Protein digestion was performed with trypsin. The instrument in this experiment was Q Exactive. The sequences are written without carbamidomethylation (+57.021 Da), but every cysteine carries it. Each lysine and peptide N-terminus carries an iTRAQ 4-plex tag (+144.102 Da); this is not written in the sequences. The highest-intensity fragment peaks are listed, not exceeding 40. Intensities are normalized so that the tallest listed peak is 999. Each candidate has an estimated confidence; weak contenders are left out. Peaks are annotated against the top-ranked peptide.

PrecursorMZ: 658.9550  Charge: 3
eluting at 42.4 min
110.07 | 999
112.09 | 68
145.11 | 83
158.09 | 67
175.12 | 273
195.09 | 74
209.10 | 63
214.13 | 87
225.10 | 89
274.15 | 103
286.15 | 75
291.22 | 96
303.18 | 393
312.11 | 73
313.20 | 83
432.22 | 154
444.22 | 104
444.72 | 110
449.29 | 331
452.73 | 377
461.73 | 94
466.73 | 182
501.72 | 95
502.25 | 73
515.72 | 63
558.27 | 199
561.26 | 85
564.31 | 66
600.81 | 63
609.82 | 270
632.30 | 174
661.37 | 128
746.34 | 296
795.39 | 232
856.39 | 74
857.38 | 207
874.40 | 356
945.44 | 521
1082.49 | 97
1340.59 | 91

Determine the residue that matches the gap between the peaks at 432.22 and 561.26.
The match is glutamate (E): gap 129.04, residue mass 129.04.

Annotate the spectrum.
110.07 → Imm-H
945.44 → y8
303.18 → y2
874.40 → y7
746.34 → y6
175.12 → y1
795.39 → b7-H3PO4
857.38 → y7-NH3
466.73 → b8-H3PO4++
632.30 → y5
432.22 → y3
1082.49 → y9
1340.59 → y12
225.10 → internal SH
561.26 → y4
313.20 → b2-H3PO4
145.11 → cleaved tag
286.15 → y2-NH3
195.09 → internal HG
856.39 → y7-H2O
312.11 → b1
502.25 → b9-H3PO4++
112.09 → Imm-R-NH3
158.09 → y1-NH3
209.10 → internal HA
515.72 → b8++

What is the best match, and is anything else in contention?
S[+79.9663]VSHGSNHAQNAEEQR
Assignment confidence: very strong, 98%

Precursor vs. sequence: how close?
m/z calculated: 658.9560. Resulting error: -1.6 ppm.

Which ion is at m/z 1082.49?
The ion at m/z 1082.49 is y9, corresponding to the last 9 residues (HAQNAEEQR), charge 1+.

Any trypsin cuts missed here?
Zero missed sites.